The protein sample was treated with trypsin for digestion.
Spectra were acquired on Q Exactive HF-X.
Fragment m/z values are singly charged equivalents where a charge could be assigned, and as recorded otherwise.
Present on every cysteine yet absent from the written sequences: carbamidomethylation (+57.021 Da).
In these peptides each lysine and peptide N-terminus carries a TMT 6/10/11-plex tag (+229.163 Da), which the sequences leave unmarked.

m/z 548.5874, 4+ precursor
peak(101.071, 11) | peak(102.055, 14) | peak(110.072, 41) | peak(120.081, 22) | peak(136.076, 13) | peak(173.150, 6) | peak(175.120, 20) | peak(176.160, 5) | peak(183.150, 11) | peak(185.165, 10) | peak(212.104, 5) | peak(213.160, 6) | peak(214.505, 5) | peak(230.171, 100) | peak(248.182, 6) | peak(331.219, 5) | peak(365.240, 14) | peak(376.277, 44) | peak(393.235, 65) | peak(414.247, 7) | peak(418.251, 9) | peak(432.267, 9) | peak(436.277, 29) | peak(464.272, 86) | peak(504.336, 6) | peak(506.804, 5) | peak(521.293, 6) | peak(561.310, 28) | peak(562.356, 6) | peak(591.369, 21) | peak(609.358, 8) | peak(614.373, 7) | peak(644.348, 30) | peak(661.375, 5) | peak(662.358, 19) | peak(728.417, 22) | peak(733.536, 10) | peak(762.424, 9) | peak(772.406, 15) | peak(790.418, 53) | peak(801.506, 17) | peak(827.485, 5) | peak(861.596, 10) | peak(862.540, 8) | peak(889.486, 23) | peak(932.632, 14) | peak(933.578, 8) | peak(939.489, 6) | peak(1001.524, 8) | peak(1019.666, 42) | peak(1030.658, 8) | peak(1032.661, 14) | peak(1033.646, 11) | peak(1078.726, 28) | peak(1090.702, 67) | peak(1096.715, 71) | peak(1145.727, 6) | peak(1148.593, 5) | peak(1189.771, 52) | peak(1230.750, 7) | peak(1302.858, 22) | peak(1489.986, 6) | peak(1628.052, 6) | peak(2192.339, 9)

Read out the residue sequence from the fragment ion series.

The neutral mass is 2190.320 Da for the 4+ precursor at m/z 548.5874.

In the y series, reading runs from the C-terminus and begins at water plus a proton (19.018):
y1 376.277: +357.259 = K(+229.16)
y2 733.536: +357.259 = K(+229.16)
y3 861.596: +128.060 = Q
y4 932.632: +71.036 = A
y5 1019.666: +87.034 = S
y6 1090.702: +71.036 = A
y7 1189.771: +99.069 = V
y8 1302.858: +113.087 = L/I
Interval from the last y ion to the full peptide (MH+): 888.47 = a stretch that the mass alone does not identify

From the N-terminus, the b series, with one proton (1.007) as its origin:
b1 331.219: +330.212 = T with the terminal +229.16
b2 432.267: +101.048 = T
b3 561.310: +129.043 = E
b4 662.358: +101.048 = T
b5 790.418: +128.060 = Q
b6 889.486: +99.068 = V

The peptide assignment is TTETQVLVASAQKK, for which the calculated mass is 2190.319 Da. The mass differences alone cannot distinguish L from I.

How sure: high, 99%
Peak annotations:
376.277	y1
733.536	y2
861.596	y3
932.632	y4
1019.666	y5
1090.702	y6
1189.771	y7
1302.858	y8
331.219	b1
432.267	b2
561.310	b3
662.358	b4
790.418	b5
889.486	b6
644.348	b4-H2O
772.406	b5-H2O
762.424	a5
101.071	imm Q
102.055	imm E
230.171	cleaved tag